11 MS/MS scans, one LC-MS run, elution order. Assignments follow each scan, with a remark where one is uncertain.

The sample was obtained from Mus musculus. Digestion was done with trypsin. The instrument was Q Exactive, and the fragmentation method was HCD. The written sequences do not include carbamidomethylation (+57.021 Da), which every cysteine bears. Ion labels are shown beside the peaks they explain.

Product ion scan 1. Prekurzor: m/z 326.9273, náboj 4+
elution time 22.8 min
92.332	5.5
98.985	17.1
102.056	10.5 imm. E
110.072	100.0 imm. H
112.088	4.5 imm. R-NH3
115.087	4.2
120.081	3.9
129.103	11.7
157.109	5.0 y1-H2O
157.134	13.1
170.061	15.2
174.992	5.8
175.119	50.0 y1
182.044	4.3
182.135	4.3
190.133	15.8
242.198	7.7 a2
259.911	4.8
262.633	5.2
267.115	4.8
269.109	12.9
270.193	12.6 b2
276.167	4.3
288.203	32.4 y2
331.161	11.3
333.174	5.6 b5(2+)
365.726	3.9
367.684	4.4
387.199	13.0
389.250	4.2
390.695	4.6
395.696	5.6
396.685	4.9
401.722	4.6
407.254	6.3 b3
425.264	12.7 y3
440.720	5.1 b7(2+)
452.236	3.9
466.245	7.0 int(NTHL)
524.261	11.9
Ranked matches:
  RLHEENTHLR | 0.99

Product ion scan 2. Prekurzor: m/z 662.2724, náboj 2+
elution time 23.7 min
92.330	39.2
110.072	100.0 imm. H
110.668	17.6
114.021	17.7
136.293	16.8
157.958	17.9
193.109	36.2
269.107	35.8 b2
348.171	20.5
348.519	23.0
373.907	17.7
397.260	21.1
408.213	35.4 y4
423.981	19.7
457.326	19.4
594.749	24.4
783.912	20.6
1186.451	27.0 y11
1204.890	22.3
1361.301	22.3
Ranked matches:
  HMNSAMEDSSSK | 0.90

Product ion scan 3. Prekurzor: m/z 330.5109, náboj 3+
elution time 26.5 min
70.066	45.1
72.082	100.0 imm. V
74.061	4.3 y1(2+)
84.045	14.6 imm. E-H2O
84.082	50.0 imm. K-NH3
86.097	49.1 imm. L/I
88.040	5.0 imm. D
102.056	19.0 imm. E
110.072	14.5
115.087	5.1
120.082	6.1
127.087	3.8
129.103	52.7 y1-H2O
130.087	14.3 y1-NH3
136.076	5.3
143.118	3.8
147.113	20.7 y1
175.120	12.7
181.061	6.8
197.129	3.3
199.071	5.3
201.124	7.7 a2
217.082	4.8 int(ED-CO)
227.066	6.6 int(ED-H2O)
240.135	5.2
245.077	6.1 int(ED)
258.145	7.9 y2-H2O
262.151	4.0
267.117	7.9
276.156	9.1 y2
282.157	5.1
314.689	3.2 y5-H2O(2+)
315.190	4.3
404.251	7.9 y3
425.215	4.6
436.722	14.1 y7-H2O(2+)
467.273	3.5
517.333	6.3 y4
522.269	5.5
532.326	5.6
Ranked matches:
  VEDELKEK | 0.99

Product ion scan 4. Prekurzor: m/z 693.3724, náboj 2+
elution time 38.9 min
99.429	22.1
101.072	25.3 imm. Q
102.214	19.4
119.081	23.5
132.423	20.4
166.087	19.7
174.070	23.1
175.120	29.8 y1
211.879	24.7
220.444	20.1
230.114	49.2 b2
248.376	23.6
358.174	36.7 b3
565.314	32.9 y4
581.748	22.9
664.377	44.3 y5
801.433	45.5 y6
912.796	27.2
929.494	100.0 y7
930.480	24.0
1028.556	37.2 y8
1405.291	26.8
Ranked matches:
  TQQVQHVYQVR | 0.99

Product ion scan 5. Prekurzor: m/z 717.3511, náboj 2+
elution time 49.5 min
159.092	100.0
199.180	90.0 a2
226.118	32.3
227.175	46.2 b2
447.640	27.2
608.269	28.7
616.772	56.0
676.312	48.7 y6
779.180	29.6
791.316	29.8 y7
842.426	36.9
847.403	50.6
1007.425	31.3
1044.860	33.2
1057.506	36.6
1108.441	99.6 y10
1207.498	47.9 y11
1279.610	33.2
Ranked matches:
  LLVSTEDGNENSR | 0.90

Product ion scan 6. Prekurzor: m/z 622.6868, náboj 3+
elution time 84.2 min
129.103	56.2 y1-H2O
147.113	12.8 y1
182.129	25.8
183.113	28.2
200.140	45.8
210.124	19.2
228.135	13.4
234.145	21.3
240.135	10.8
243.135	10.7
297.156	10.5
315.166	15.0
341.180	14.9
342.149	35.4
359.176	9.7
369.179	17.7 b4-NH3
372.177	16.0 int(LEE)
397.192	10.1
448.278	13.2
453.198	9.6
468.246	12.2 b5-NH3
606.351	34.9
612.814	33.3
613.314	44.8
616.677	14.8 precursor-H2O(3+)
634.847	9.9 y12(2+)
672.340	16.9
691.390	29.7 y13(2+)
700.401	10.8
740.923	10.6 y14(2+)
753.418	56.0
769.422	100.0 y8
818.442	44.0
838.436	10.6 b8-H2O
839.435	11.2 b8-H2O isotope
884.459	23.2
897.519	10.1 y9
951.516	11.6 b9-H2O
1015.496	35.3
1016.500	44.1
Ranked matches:
  QGSLVLEELKPGSGPNLK | 0.90
Probable co-eluting peptide: QVMMFSATLSK, 2+, precursor 621.82. Ions: b2 (228.135); y2 (234.145); b3 (359.176); y4 (448.278); y6 (606.351); y7 (753.418); y8 (884.459); y9 (1015.496)

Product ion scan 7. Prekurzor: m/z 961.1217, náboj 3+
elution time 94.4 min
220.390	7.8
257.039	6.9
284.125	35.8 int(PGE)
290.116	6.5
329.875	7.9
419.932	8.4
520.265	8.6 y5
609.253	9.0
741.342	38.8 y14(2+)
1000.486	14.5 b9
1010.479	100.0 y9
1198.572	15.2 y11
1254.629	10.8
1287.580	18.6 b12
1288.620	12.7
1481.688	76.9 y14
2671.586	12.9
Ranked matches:
  SPIMNTNLETGELPGESTPTEYSQSAK | 0.60
  other | 0.40

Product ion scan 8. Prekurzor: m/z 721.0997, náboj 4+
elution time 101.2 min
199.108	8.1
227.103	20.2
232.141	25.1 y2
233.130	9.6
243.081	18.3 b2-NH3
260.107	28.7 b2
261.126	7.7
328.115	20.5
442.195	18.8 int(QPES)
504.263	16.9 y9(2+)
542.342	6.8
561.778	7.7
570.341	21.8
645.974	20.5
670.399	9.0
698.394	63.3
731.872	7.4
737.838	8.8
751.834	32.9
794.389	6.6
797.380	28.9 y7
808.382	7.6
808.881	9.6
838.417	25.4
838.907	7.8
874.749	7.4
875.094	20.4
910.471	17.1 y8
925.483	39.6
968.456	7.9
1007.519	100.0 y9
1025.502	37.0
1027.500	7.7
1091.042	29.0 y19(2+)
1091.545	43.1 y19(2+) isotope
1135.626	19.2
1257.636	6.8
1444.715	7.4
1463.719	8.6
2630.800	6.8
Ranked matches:
  MQPESQPSDTSHLWHIPISYVTDGR | 0.90

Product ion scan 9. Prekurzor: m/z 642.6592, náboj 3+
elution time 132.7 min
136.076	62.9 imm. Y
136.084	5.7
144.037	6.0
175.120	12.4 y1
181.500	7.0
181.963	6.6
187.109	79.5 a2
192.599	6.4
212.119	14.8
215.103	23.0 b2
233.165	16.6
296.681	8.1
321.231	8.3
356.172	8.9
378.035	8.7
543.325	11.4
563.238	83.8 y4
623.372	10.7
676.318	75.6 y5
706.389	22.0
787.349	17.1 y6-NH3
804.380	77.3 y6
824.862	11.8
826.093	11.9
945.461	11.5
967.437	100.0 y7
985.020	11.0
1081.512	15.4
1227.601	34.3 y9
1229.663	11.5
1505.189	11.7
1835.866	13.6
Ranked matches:
  DVSNLGIFIYQLCNNR | 0.90

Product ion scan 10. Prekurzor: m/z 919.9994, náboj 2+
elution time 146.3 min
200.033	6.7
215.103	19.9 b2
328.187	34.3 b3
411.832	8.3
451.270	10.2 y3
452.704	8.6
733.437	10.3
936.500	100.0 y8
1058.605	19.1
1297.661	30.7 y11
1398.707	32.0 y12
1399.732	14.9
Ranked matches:
  DVLLTDFVPSMAVYIR | 0.90

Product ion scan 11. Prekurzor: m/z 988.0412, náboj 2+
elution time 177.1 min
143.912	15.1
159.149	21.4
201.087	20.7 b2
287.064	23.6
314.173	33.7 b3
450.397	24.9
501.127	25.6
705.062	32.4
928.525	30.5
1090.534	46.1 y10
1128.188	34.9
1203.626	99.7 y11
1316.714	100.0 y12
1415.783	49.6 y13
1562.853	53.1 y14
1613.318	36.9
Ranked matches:
  EALVFVLIDEVESLTAAR | 0.90